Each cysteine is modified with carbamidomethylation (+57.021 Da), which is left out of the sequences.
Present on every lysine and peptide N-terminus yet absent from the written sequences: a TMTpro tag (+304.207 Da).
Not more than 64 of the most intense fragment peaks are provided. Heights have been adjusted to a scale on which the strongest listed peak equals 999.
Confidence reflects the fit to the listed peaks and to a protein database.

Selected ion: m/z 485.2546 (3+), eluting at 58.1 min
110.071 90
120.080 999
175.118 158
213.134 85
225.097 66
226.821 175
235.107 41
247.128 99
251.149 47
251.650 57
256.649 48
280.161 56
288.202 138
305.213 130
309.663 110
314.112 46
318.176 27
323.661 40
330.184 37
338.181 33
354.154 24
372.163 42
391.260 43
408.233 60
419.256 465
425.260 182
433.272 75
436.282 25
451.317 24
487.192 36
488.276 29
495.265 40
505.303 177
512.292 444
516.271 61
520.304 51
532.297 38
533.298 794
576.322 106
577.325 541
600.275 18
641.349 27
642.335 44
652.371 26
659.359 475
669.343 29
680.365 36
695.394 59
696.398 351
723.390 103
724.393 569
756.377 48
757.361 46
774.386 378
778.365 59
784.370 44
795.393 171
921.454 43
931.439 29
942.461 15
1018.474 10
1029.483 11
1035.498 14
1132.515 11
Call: NNFDFSHLR - secure, 99%
Modifications: only the fixed ones
Precursor mass error: -1.0 ppm
Share of listed intensity explained: 68%
Bond coverage: 8 of 8
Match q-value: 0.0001
Order taken from the database: none
Ion assignments:
  110.07 H immonium
  120.08 F immonium
  175.12 y1
  213.13 y3²⁺
  225.10 internal SH
  235.11 internal FS
  251.15 internal HL
  256.65 y4²⁺
  288.20 y2
  305.21 whole tag
  330.18 y5²⁺
  338.18 internal SHL
  354.15 internal FSH-H2O
  372.16 internal FSH
  391.26 a1
  408.23 y3-NH3
  419.26 b1
  425.26 y3
  487.19 internal DFSH
  495.27 y4-NH3
  505.30 a2
  512.29 y4
  516.27 b2-NH3
  533.30 b2
  641.35 y5-H2O
  642.34 y5-NH3
  652.37 a3
  659.36 y5
  680.37 b3
  756.38 y6-H2O
  757.36 y6-NH3
  774.39 y6
  778.37 b4-NH3
  795.39 b4
  921.45 y7
  942.46 b5
  1018.47 y8-NH3
  1029.48 b6
  1035.50 y8

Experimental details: The sample is from Bdellovibrio bacteriovorus HD100. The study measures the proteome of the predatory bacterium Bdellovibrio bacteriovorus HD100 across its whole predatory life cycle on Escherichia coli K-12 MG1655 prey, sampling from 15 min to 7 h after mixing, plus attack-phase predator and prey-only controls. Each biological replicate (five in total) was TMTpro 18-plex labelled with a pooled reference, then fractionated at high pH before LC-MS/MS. Conditions of this sample: strain: HD100 and K-12 MG1655; material: cell pellet; genotype: wild type; medium: Ca/HEPES buffer. The proteins underwent trypsin digestion. Instrument used: Orbitrap Fusion Lumos.